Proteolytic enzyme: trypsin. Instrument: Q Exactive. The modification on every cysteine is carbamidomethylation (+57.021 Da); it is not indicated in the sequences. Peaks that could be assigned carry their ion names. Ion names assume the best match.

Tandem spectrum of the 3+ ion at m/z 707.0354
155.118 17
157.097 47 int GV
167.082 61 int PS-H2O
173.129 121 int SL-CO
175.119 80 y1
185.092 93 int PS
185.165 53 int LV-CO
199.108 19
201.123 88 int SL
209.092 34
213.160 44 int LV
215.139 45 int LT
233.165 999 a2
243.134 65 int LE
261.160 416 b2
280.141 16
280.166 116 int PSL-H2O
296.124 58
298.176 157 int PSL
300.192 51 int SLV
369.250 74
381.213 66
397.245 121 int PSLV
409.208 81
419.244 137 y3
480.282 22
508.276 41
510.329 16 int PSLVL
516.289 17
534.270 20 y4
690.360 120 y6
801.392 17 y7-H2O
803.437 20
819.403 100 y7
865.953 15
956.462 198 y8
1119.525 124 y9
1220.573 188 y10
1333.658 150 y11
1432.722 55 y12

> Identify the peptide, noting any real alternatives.
FLEPSLVLTYHEGVDMLR
Certainty: 0.99

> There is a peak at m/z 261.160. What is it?
m/z 261.160 is identified as b2, representing the first 2 residues (FL), charge 1+.